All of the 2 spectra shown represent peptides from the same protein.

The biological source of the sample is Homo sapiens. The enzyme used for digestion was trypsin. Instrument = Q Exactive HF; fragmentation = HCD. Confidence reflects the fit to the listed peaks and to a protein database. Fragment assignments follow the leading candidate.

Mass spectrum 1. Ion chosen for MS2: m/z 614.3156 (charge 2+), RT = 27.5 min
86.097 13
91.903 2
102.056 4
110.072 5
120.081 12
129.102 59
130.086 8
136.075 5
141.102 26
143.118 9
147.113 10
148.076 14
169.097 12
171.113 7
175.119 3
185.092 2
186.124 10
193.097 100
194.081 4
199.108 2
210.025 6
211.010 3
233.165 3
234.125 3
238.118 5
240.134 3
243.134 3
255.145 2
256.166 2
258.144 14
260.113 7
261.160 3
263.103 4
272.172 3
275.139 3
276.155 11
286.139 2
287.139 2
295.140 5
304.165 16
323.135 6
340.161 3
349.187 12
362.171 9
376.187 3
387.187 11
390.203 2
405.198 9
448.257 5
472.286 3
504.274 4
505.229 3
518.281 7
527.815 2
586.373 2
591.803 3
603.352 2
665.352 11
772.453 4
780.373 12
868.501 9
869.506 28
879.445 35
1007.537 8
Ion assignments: y1 +K 147.11, y2 +E 276.16, y3 +E 405.20, y4 +I 518.28, y5 +F 665.35, y6 +D 780.37, y7 +V 879.45, y8 +K 1007.54, y8 2+ 504.27, b2 +[Carbamidomethyl]-YK 349.19, b3 +V 448.26, y1-H2O 129.10, y1-NH3 130.09, y2-H2O 258.14, y3-H2O 387.19, a1 193.10, int. FI-CO 233.17, int. IE 243.13, int. FI 261.16, int. DF 263.10, int. VDF 362.17, int. DFI 376.19, int. FIE 390.20, int. DFIE 505.23, immonium L/I 86.10, immonium E 102.06, immonium F 120.08, immonium Y 136.08
Peptide: [Carbamidomethyl]-YKVDFIEEK
Estimated confidence: 90%

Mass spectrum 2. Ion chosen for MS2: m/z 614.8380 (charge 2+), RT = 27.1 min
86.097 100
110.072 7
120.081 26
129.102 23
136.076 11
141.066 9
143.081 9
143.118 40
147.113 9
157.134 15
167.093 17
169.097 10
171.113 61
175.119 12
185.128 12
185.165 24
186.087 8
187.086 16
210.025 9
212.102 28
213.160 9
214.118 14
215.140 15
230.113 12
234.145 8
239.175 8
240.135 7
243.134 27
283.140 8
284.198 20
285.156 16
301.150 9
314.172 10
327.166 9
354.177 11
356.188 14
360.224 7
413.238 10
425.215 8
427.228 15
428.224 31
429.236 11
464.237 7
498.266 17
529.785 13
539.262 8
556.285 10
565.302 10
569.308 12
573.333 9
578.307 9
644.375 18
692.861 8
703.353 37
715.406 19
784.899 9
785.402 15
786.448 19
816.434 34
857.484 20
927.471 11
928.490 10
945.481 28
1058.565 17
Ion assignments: y1 +K 147.11, y2 +S 234.15, y3 +H[Carbamidomethyl] 428.22, y4 +Q 556.29, y5 +F 703.35, y6 +I 816.43, y7 +E 945.48, y8 +L 1058.57, y8 2+ 529.79, y9 2+ +A 565.30, b2 +VA 171.11, b3 +L 284.20, b4 +E 413.24, b8 2+ 498.27, y1-H2O 129.10, y4-NH3 539.26, y7-H2O 927.47, y7-H2O 2+ 464.24, a2 143.12, int. AL-CO 157.13, int. AL 185.13, int. LE-CO 215.14, int. LE 243.13, int. ALE 314.17, immonium L/I 86.10, immonium H 110.07, immonium F 120.08
Peptide: VALEIFQH[Carbamidomethyl]SK
Estimated confidence: 90%

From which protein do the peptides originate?
Large ribosomal subunit protein mL39 (MRPL39, Q9NYK5).

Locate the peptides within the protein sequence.
VALEIFQHSK (225-234), YKVDFIEEK (235-243).

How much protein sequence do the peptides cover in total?
The coverage comes to 19 of 338 residues, or 6%.